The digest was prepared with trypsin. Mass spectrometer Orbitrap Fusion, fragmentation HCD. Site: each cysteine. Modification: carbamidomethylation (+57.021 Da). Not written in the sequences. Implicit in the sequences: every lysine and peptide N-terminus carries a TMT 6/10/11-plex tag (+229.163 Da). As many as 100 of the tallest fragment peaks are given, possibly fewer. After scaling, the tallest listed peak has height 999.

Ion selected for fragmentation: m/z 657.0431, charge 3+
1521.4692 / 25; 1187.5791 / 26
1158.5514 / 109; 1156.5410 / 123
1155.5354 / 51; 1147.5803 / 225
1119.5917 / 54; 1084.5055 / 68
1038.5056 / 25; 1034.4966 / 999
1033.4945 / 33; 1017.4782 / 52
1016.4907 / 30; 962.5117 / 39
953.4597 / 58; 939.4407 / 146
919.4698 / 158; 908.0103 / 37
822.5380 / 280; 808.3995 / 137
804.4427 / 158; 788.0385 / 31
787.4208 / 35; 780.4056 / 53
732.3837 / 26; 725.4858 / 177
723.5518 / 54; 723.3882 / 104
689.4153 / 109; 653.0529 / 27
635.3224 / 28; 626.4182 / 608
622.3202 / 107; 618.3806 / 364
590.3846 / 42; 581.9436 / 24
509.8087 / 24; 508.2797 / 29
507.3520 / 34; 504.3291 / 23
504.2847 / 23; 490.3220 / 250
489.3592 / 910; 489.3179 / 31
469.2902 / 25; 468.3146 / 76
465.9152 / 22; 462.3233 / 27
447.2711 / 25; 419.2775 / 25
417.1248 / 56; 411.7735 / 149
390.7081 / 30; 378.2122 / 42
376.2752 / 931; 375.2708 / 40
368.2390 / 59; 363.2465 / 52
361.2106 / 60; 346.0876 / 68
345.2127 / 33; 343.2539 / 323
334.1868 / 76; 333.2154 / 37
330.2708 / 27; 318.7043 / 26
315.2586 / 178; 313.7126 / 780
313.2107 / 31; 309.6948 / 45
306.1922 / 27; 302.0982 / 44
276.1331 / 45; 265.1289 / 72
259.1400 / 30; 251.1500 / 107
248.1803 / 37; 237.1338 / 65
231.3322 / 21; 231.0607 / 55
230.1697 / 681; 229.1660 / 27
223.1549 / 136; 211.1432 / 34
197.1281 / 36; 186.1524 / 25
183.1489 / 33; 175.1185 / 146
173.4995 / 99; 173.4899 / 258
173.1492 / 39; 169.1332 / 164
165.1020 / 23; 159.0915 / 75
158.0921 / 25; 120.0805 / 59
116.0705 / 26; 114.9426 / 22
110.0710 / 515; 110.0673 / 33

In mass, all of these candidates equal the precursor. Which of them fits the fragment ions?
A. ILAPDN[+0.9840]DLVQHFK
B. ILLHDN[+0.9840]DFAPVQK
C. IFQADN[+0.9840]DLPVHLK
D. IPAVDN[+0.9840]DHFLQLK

C = IFQADN[+0.9840]DLPVHLK.

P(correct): 0.99
Fragment annotation: imm H (110.07), imm F (120.08), int PV-CO (169.13), int LP-CO (183.15), int PV (197.13), int LP (211.14), int HL-CO (223.15), whole tag (230.17), int DN[+0.9840] (231.06), int VH (237.13), int HL (251.15), int FQ (276.13), int ADN[+0.9840] (302.10), y3^2 (313.71), a1 (315.26), int PVH (334.19), b1 (343.25), int DN[+0.9840]D (346.09), y4^2 (363.25), y1 (376.28), y5^2 (411.77), int ADN[+0.9840]D (417.12), int LPVH (447.27), a2 (462.32), y6^2 (468.31), y2 (489.36), b2 (490.32), a3 (590.38), b3 (618.38), y3 (626.42), b4 (689.42), y4 (725.49), b5-NH3 (787.42), b5 (804.44), y5 (822.54), b6 (919.47), b7-H2O (1016.49), b7-NH3 (1017.48), b7 (1034.50), a8 (1119.59), b8 (1147.58)